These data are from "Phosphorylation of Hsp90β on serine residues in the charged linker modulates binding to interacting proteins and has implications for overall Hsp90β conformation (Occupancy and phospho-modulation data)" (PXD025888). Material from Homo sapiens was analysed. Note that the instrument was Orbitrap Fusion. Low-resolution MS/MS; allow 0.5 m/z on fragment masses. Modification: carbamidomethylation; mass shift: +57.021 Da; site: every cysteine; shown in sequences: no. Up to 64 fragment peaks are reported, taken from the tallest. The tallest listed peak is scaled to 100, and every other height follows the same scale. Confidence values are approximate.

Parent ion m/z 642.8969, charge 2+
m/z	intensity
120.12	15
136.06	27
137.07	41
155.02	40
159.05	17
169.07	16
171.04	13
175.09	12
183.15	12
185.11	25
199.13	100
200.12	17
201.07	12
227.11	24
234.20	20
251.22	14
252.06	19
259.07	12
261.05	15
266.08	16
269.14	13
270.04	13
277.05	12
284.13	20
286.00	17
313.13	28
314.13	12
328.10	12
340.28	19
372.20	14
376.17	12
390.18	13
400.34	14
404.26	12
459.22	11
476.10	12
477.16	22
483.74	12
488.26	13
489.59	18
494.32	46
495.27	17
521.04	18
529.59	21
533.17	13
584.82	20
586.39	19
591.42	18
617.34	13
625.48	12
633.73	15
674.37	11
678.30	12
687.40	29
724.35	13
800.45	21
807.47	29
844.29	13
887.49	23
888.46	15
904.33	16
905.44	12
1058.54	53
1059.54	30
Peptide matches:
- LIGNSLGK(+8)PLEK(+8)	0.99
Modified residues: a heavy SILAC label on K8 and a heavy SILAC label on K12 | Theoretical neutral mass: 1283.7784 Da | Bonds covered: 7 of 11 | Protein match: Rab3 GTPase-activating protein catalytic subunit (RAB3GAP1, Q15042) | Position in protein: 39-50 | Organism: Homo sapiens | Precursor neutral mass: 1283.779 Da | Residues the ladder does not order: G3-N4, G7-K8, P9-E11
Peak identities:
137.07: y1-H2O
155.02: y1
199.13: a2
227.11: b2
266.08: b3-H2O or y2-H2O
284.13: y2 or b3
494.32: y4
495.27: y4 isotope
586.39: y11^2+
633.73: precursor-H2O^2+
687.40: y6
800.45: y7
887.49: y8
1058.54: y10
1059.54: y10 isotope